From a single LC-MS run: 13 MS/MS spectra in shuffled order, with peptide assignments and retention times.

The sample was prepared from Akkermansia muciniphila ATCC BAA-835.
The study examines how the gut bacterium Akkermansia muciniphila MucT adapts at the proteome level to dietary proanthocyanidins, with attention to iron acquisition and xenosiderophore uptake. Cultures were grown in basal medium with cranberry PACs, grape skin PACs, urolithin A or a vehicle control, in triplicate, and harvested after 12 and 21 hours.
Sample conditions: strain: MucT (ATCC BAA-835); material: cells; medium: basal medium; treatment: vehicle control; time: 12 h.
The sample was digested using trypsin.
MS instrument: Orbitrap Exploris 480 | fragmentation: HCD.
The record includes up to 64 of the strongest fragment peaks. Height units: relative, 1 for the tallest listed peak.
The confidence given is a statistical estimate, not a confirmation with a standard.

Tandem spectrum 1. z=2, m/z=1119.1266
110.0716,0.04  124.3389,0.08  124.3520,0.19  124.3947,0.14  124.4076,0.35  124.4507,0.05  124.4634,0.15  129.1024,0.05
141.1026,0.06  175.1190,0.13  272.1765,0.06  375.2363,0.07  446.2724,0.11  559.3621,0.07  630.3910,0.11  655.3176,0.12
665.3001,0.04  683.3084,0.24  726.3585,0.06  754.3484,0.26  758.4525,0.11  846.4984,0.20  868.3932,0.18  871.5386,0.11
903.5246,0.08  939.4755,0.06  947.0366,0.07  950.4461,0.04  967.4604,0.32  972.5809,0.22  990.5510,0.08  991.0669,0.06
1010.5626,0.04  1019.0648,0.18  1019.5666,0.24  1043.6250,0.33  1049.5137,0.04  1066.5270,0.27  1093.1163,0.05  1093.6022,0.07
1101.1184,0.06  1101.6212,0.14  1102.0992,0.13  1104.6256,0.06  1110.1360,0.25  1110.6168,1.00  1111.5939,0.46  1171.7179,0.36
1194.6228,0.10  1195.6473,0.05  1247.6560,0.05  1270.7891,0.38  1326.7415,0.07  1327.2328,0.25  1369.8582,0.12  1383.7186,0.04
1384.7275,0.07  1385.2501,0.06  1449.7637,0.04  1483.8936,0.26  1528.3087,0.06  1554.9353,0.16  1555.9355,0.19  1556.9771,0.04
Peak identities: y1 +R (175.1190), y3 +SL (375.2363), y4 +A (446.2724), y5 +L (559.3621), y6 +A (630.3910), y7 +Q (758.4525), y8 +L (871.5386), y9 +T (972.5809), y10 +A (1043.6250), y11 +K (1171.7179), y12 +V (1270.7891), y13 +V (1369.8582), y14 +N (1483.8936), y15 +A (1554.9353), y16^2 +H (846.4984), y17^2 +N (903.5246), y18^2 +S (947.0366), y19^2 +S (990.5510), y20^2 +G (1019.0648), b7 (683.3084), b8 +A (754.3484), b9 +N (868.3932), b10 +V (967.4604), b11 +V (1066.5270), b12 +K (1194.6228), y20-NH3^2 (1010.5626), b7-H2O (665.3001), b10-NH3 (950.4461), b11-NH3 (1049.5137), b13-H2O (1247.6560), a7 (655.3176), a8 (726.3585), parent-NH3^2 (1110.6168), imm. H (110.0716), y20^2 M+1 (1019.5666), y15 M+1 (1555.9355)
Rank 1: SLGSSNHANVVKATLQALASLR (firm, 99%)
RT: 42.2 min

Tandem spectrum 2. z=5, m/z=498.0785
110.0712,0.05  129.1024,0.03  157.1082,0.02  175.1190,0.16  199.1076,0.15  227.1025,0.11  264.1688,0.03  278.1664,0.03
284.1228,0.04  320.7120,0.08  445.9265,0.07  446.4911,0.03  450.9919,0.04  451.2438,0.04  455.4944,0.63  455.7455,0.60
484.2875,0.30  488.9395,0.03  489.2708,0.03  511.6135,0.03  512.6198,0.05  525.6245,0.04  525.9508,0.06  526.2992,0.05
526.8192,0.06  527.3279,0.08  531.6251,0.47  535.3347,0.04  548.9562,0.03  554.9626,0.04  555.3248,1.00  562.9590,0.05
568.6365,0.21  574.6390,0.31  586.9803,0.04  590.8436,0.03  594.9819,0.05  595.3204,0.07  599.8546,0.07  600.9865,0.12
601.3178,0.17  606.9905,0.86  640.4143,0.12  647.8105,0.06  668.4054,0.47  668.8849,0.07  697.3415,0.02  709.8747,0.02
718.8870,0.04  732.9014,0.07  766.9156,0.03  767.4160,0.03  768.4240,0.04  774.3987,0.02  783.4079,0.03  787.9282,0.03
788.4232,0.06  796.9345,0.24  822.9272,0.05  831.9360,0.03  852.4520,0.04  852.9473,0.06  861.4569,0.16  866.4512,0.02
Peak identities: y1 +R (175.1190), y8^2 (535.3347), y9^2 +E (599.8546), y10^3 +H (445.9265), y11^2 +E (732.9014), y11^3 (488.9395), y12^2 +A (768.4240), y12^3 (512.6198), y13^2 +G (796.9345), y13^3 (531.6251), y14^2 +E (861.4569), y14^3 (574.6390), y15^3 +P (606.9905), b4 (484.2875), b5 +A (555.3248), b5^2 (278.1664), b6 +I (668.4054), y1-H2O (157.1082), y8-NH3^2 (526.8192), y9-H2O^2 (590.8436), y13-H2O^2 (787.9282), y13-NH3^2 (788.4232), y14-H2O^2 (852.4520), y14-NH3^2 (852.9473), a5 (527.3279), a6 (640.4143), int. PE-CO (199.1076), int. PE (227.1025), int. PEG (284.1228), imm. H (110.0712), y11^3 M+1 (489.2708)
Rank 1: VRIDAIPEGAEHEQIREIVRR (firm, 99%)
RT: 22.9 min

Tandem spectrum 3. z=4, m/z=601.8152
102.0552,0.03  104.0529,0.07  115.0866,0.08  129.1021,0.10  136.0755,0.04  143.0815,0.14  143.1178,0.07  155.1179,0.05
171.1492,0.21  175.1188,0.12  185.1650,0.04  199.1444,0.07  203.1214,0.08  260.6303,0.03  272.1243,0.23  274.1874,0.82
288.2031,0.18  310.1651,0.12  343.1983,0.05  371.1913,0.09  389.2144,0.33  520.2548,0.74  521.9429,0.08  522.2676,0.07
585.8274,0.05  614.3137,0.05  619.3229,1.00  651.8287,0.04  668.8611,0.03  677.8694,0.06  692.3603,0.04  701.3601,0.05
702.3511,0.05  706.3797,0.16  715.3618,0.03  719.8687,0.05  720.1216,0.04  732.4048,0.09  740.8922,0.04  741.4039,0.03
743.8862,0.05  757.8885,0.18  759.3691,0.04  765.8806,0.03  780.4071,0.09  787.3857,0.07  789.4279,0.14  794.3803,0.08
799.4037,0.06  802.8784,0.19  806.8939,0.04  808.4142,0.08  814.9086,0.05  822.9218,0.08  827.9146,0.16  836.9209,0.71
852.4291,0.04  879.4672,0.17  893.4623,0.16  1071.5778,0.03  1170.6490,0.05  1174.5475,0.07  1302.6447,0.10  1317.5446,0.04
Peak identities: y1 +R (175.1188), y2 +V (274.1874), y3 +D (389.2144), y4 +M (520.2548), y4^2 (260.6303), y5 +V (619.3229), y5^2 (310.1651), y6 +I (732.4048), y7 +G (789.4279), b2 +AA (143.0815), b3 +E (272.1243), b4 +V (371.1913), b6 +KD (614.3137), b7 +T (715.3618), b10 +SLR (1071.5778), b11 +V (1170.6490), b11^2 (585.8274), b13^2 +PS (677.8694), b14^2 +G (706.3797), b15^2 +C (757.8885), b16^2 +T (808.4142), b17^2 +G (836.9209), b18^2 +I (893.4623), b13-H2O^2 (668.8611), b16-H2O^2 (799.4037), b17-H2O^2 (827.9146), a2 (115.0866), a4 (343.1983), imm. E (102.0552), imm. M (104.0529)
Rank 1: AAEVKDTSLRVPSGCTGIVMDVR (firm, 99%)
RT: 29.0 min

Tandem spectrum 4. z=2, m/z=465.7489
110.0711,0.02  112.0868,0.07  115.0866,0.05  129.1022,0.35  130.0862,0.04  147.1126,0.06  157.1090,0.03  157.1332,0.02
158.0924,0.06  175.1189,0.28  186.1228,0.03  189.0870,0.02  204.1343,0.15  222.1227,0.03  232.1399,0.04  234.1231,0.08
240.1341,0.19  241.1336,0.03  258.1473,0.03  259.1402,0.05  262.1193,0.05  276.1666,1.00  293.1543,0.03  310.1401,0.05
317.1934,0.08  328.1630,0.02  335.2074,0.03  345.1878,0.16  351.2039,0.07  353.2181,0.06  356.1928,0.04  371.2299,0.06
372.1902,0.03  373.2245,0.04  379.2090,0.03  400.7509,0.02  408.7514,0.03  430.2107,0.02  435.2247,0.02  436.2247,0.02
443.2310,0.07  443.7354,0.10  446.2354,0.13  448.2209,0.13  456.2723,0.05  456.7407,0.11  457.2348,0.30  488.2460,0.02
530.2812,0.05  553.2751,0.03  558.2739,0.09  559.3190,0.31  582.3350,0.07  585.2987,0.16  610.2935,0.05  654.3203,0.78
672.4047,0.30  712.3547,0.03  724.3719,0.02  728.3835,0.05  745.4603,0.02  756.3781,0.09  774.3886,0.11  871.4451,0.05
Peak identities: y1 +R (175.1189), y2 +T (276.1666), y6 (774.3886), b4 (558.2739), b6 +PT (756.3781), y1-H2O (157.1090), y1-NH3 (158.0924), y2-NH3 (259.1402), y3-NH3 (356.1928), a4 (530.2812), a6 (728.3835), parent-H2O^2 (456.7407), parent-NH3^2 (457.2348), imm. R-NH3 (112.0868)
Rank 1: RTNWPTR (good, 95%)
RT: 10.5 min

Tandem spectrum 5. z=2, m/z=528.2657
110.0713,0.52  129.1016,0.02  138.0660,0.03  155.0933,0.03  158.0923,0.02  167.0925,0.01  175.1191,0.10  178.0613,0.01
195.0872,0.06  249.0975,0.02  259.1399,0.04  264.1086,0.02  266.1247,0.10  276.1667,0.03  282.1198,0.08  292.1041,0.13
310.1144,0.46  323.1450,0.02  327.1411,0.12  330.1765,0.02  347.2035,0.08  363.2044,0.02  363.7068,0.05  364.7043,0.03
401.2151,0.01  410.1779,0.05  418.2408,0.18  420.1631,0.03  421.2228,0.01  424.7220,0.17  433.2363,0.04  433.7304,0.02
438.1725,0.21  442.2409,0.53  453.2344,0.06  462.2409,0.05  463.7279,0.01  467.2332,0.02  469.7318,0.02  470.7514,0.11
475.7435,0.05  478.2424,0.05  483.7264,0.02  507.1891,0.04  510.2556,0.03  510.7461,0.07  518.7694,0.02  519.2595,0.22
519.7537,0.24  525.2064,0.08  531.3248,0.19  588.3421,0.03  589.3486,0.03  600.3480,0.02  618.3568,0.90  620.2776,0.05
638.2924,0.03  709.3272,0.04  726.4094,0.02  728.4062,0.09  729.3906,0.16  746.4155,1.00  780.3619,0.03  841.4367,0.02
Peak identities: y1 +R (175.1191), y2 +T (276.1667), y3 +A (347.2035), y4 +A (418.2408), y5 +L (531.3248), y6 +S (618.3568), y7 +Q (746.4155), y8^2 +H (442.2409), y9^2 +G (470.7514), b3 +DGH (310.1144), b4 +Q (438.1725), b5 +S (525.2064), b6 +L (638.2924), b7 +A (709.3272), b8 +A (780.3619), y1-NH3 (158.0923), y2-NH3 (259.1399), y3-NH3 (330.1765), y4-NH3 (401.2151), y6-H2O (600.3480), y7-H2O (728.4062), y7-NH3 (729.3906), y7-H2O^2 (364.7043), y8-H2O^2 (433.2363), y8-NH3^2 (433.7304), y9-NH3^2 (462.2409), b3-H2O (292.1041), b4-H2O (420.1631), b5-H2O (507.1891), b6-H2O (620.2776), a3 (282.1198), a4 (410.1779), parent-H2O^2 (519.2595), parent-NH3^2 (519.7537), int. GH-CO (167.0925), int. GH (195.0872), int. HQ (266.1247), int. GHQ (323.1450), imm. H (110.0713)
Rank 1: DGHQSLAATR (firm, 99%)
RT: 8.2 min

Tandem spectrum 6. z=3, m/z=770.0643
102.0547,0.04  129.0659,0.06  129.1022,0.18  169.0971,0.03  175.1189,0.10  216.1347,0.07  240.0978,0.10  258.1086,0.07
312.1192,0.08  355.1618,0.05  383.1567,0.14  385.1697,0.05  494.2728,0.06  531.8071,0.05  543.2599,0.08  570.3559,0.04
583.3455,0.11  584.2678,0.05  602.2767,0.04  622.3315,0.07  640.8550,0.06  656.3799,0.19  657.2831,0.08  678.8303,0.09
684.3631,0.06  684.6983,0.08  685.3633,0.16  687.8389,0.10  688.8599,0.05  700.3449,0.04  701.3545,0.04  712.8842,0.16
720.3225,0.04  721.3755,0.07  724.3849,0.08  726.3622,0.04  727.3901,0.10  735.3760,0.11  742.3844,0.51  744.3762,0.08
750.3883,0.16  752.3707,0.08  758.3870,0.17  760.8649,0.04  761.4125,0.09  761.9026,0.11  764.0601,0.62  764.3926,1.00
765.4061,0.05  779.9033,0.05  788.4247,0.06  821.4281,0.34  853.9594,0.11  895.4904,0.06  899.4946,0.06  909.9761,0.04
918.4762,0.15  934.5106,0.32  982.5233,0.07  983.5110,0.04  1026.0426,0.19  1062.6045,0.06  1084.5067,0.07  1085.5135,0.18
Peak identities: y1 +R (175.1189), y4 +YGV (494.2728), y5 +Q (622.3315), y6 +Q (750.3883), y7 +A (821.4281), y8 +L (934.5106), y9 +K (1062.6045), y9^2 (531.8071), y13^2 (724.3849), y15^2 +MK (853.9594), y16^2 +E (918.4762), y17^2 +K (982.5233), y18^2 +S (1026.0426), y18^3 (684.3631), b2 +EQ (258.1086), b5 +SKE (602.2767), b12^2 (687.8389), b13^2 +L (744.3762), b14^2 +A (779.9033), b2-H2O (240.0978), b5-H2O (584.2678), b12-H2O^2 (678.8303), b13-H2O^2 (735.3760), a1 (102.0547), parent-H2O^3 (764.0601), parent-NH3^3 (764.3926), int. SK (216.1347), y18^3 M+1 (684.6983)
Rank 1: EQSKEMKAANEKLAQQYGVR (firm, 99%)
RT: 16.8 min

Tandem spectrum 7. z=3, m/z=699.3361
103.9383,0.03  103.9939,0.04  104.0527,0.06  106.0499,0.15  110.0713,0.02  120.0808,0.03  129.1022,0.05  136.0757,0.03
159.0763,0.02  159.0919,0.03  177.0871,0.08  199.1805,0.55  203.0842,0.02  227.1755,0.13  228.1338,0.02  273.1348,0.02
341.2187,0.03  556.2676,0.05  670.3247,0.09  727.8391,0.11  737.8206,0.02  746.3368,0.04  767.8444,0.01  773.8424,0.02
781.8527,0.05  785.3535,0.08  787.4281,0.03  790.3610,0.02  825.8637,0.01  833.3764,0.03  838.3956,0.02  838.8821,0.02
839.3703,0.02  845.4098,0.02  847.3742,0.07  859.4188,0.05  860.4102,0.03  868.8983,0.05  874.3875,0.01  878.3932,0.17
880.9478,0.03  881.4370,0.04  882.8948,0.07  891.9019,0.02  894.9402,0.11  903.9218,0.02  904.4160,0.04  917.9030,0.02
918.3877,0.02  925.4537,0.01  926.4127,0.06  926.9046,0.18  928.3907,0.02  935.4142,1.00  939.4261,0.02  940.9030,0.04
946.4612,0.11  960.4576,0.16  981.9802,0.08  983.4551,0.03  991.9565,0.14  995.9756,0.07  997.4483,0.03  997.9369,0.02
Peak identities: y1 +S (106.0499), y2 +A (177.0871), y9^2 (556.2676), y11^2 +VE (670.3247), y12^2 +D (727.8391), y13^2 +D (785.3535), y14^2 +W (878.3932), y15^2 +N (935.4142), y16^2 +I (991.9565), b2 +LI (227.1755), b3 +N (341.2187), b13^2 (859.4188), b14^2 +A (894.9402), b15^2 +M (960.4576), b16^2 +A (995.9756), y2-H2O (159.0763), y15-H2O^2 (926.4127), y15-NH3^2 (926.9046), a2 (199.1805), int. AM (203.0842), int. IN (228.1338), imm. M (104.0527), imm. Y (136.0757), imm. W (159.0919)
Rank 1: LINWDDVERRYQEAMAS (firm, 99%)
RT: 40.1 min

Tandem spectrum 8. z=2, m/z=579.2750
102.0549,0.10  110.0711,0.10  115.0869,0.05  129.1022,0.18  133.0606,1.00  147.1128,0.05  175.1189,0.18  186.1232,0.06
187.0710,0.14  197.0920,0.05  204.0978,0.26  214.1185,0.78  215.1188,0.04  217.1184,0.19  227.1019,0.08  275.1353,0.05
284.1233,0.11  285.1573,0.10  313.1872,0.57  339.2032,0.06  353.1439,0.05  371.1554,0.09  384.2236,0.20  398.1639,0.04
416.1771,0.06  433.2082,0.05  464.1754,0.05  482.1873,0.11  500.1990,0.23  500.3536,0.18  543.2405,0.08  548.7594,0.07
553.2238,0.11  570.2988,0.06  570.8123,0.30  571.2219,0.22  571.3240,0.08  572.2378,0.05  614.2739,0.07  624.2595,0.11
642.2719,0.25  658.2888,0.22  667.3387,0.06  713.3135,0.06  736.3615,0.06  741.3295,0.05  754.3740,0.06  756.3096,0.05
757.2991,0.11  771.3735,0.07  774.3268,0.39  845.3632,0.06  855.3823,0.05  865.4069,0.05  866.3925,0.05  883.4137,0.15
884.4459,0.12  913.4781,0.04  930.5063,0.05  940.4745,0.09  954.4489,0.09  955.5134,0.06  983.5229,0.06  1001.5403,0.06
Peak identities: y1 +N (133.0606), y2 +A (204.0978), y3 +A (275.1353), y8 (774.3268), y9 +A (845.3632), b2 +VN (214.1185), b3 +V (313.1872), b4 +A (384.2236), b7 +PEG (667.3387), b8 +S (754.3740), b9 +E (883.4137), b10 +A (954.4489), y2-NH3 (187.0710), y8-H2O (756.3096), y8-NH3 (757.2991), b2-NH3 (197.0920), b8-H2O (736.3615), b9-H2O (865.4069), b9-NH3 (866.3925), a2 (186.1232), int. PE (227.1019), int. PEG (284.1233), int. NVA (285.1573), int. PEGS (371.1554), int. PEGSE (500.1990), imm. E (102.0549)
Rank 1: VNVAPEGSEAAN (firm, 99%)
RT: 13.2 min

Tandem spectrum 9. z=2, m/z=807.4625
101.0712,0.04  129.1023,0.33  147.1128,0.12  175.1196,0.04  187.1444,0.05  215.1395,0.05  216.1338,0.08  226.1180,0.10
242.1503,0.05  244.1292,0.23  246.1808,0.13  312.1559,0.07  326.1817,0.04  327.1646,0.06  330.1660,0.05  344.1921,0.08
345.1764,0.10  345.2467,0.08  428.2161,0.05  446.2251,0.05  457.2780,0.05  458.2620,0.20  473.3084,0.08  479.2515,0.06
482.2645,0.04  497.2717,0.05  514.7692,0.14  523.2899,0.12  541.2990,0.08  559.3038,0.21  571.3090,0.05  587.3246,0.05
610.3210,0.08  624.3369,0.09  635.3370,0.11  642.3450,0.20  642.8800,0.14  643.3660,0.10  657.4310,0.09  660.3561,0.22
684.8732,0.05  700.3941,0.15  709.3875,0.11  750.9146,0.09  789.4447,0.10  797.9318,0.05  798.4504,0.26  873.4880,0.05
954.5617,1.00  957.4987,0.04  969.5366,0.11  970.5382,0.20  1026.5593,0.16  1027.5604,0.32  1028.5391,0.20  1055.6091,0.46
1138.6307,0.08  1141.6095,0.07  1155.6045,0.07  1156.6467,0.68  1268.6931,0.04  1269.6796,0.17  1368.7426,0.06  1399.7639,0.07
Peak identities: y1 +K (147.1128), y2 +V (246.1808), y3 +V (345.2467), y4 +Q (473.3084), y6 +AL (657.4310), y9 +PAE (954.5617), y10 +T (1055.6091), y11 +T (1156.6467), y12^2 +K (642.8800), y13 +D (1399.7639), y13^2 (700.3941), y14^2 +T (750.9146), b2 +LT (215.1395), b3 +D (330.1660), b4 +K (458.2620), b5 +T (559.3038), b6 +T (660.3561), b9 +PAE (957.4987), b9^2 (479.2515), b10 +A (1028.5391), b10^2 (514.7692), b11 +L (1141.6095), b11^2 (571.3090), b12 +Q (1269.6796), b12^2 (635.3370), b13 +V (1368.7426), b13^2 (684.8732), y1-H2O (129.1023), b3-H2O (312.1559), b5-H2O (541.2990), b6-H2O (642.3450), a2 (187.1444), parent-H2O^2 (798.4504), int. LQ (242.1503), int. DK (244.1292), int. TDK-H2O (327.1646), int. TDK (345.1764), int. TDKT (446.2251), int. PAEAL (482.2645), int. PAEALQ (610.3210), imm. Q (101.0712)
Rank 1: LTDKTTPAEALQVVK (firm, 99%)
Likely also present: SKQLEGPPTDALLSR (2+), giving y1 (175.1196), b2 (216.1338), b3 (344.1921), b4 (457.2780), y9 (969.5366), y10 (1026.5593), y11 (1155.6045), y12 (1268.6931)
RT: 23.7 min

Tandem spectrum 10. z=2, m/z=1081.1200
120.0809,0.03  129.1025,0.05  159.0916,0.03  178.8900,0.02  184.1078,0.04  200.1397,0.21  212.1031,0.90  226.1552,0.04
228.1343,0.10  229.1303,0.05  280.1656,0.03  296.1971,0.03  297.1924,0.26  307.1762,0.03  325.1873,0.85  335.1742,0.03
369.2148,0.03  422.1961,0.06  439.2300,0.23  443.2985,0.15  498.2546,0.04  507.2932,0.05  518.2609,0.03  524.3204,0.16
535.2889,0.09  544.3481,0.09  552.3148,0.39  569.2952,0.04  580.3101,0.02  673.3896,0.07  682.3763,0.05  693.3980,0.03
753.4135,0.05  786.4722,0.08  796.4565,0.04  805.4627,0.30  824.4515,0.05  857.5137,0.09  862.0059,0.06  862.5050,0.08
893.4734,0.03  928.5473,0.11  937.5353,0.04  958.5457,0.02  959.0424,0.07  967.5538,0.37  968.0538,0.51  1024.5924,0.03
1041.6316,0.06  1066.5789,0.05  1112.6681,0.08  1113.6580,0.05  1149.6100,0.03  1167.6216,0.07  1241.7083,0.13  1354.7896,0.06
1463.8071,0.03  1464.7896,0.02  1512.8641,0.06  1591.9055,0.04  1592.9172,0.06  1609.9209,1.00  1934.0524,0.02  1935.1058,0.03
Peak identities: y4 (443.2985), y5 +T (544.3481), y6 +E (673.3896), y7 +L (786.4722), y8 +A (857.5137), y9 +A (928.5473), y10 +L (1041.6316), y11 +A (1112.6681), y12 +E (1241.7083), y13 +I (1354.7896), y15 +GT (1512.8641), y16 +P (1609.9209), y16^2 (805.4627), y17^2 +I (862.0059), y19^2 +PN (967.5538), b2 +NL (228.1343), b3 +P (325.1873), b4 +N (439.2300), b5 +I (552.3148), y1-H2O (129.1025), y16-H2O (1591.9055), y16-H2O^2 (796.4565), y19-H2O^2 (958.5457), y19-NH3^2 (959.0424), b3-H2O (307.1762), b5-NH3 (535.2889), a2 (200.1397), a3 (297.1924), a5 (524.3204), int. PN-CO (184.1078), int. PN (212.1031), int. PK (226.1552), int. IPGT (369.2148), int. PGTIE (498.2546), int. PGTIEA (569.2952), int. PNIPGT (580.3101), y17^2 M+1 (862.5050), y19^2 M+1 (968.0538), y16-H2O M+1 (1592.9172)
Rank 1: NLPNIPGTIEALAALETPKAK (firm, 99%)
RT: 49.0 min

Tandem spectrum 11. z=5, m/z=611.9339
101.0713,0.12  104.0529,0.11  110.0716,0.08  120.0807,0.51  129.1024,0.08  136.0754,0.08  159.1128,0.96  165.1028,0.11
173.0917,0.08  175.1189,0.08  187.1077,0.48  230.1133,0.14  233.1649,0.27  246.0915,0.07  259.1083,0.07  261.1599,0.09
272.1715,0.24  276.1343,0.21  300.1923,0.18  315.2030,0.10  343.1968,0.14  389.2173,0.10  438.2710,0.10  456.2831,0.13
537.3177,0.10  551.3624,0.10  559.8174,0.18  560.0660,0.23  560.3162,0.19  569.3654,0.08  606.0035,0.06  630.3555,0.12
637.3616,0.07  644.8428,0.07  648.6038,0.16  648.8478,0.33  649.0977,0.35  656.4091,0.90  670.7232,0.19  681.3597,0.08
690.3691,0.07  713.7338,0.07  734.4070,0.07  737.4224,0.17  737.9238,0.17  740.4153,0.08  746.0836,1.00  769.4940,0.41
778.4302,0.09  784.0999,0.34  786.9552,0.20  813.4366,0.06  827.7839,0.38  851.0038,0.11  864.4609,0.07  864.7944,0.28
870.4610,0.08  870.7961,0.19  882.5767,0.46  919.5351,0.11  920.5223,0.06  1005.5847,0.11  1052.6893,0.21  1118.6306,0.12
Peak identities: y1 +R (175.1189), y9^2 (537.3177), y10^2 +W (630.3555), y12^2 +TL (737.4224), y13^2 +V (786.9552), y14^2 +K (851.0038), y15^2 +H (919.5351), y17^2 +TA (1005.5847), y17^3 (670.7232), y18^3 +E (713.7338), y19^2 +P (1118.6306), y19^3 (746.0836), y20^3 +N (784.0999), y21^3 +M (827.7839), y22^3 +Q (870.4610), b2 +SV (187.1077), b3 +L (300.1923), a2 (159.1128), int. LF-CO (233.1649), int. MN (246.0915), int. LF (261.1599), int. FQ (276.1343), int. LFQ (389.2173), imm. Q (101.0713), imm. M (104.0529), imm. H (110.0716), imm. F (120.0807), y12^2 M+1 (737.9238), y22^3 M+1 (870.7961)
Rank 1: SVLFQMNPETAHKVTLWGLRLAEKMR (firm, 99%)
Likely also present: TAGLLLPLLSAR (2+), giving b2 (173.0917), b3 (230.1133), b4 (343.1968), b5 (456.2831), b6 (569.3654), y6 (656.4091), y7 (769.4940), y8 (882.5767), y10 (1052.6893)
RT: 43.8 min

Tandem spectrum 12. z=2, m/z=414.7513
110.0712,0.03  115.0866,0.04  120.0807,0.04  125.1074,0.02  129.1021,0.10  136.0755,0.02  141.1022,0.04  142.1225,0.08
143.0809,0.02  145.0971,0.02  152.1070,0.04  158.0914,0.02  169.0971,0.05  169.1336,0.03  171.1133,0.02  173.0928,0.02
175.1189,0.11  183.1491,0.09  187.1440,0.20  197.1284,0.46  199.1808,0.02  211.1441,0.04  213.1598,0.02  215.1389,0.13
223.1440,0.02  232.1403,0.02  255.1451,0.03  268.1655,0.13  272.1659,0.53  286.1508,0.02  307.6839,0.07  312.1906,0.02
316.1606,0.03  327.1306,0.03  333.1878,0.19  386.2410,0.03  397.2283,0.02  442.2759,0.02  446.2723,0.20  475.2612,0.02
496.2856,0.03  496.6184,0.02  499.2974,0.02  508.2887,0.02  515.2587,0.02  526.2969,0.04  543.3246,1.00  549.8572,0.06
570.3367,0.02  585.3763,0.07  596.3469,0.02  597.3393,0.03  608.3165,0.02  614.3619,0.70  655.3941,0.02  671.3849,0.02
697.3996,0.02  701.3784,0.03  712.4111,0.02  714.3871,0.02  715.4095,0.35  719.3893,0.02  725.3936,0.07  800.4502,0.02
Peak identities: y1 +R (175.1189), y2 +G (232.1403), y3 +T (333.1878), y4 +I (446.2723), y5 +P (543.3246), y5^2 (272.1659), y6 +A (614.3619), y6^2 (307.6839), y7 +T (715.4095), b2 +LT (215.1389), y1-NH3 (158.0914), y3-NH3 (316.1606), y5-NH3 (526.2969), y6-H2O (596.3469), y6-NH3 (597.3393), y7-H2O (697.3996), b2-H2O (197.1284), b3-H2O (268.1655), a2 (187.1440), int. AP-CO (141.1022), int. TA-CO (145.0971), int. AP (169.0971), int. TA (173.0928), int. PI-CO (183.1491), int. PI (211.1441), int. PIT (312.1906)
Rank 1: LTAPITGR (firm, 99%)
RT: 15.0 min

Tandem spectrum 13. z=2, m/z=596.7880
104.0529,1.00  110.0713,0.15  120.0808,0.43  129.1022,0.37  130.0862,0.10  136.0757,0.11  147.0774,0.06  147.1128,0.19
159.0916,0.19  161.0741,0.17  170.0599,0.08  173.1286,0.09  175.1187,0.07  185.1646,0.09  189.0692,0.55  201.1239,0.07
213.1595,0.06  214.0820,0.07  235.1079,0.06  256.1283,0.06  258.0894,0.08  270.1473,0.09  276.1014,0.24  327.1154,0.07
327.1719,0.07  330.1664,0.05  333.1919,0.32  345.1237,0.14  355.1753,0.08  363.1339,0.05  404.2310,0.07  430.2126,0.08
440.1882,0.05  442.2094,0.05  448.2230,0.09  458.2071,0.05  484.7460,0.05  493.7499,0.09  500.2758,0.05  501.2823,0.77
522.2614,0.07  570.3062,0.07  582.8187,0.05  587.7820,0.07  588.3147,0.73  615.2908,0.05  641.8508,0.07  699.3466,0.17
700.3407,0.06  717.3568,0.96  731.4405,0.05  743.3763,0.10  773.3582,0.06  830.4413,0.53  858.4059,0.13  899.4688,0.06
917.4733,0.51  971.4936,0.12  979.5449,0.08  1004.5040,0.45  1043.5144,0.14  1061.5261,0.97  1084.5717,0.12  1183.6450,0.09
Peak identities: y1 +K (147.1128), y2 +W (333.1919), y3 +A (404.2310), y4 +P (501.2823), y5 +S (588.3147), y6 +E (717.3568), y7 +L (830.4413), y8 +S (917.4733), y9 +S (1004.5040), y10 +G (1061.5261), b2 +MG (189.0692), b3 +S (276.1014), b4 +S (363.1339), y1-H2O (129.1022), y1-NH3 (130.0862), y5-H2O (570.3062), y6-H2O (699.3466), y8-H2O (899.4688), y9-H2O^2 (493.7499), y10-H2O (1043.5144), y10-H2O^2 (522.2614), b3-H2O (258.0894), b4-H2O (345.1237), b5-H2O (458.2071), a2 (161.0741), parent-H2O^2 (587.7820), int. SL-CO (173.1286), int. SL (201.1239), int. SPA (256.1283), int. SLE (330.1664), int. PAW (355.1753), int. SPAW (442.2094), imm. M (104.0529), imm. W (159.0916)
Rank 1: MGSSLESPAWK (firm, 99%)
Likely also present: FDGNAVVIIDKDNNPR (3+), giving y1 (175.1187), y6 (743.3763), y7 (858.4059), y8 (971.4936), y9 (1084.5717), y10 (1183.6450)
RT: 24.3 min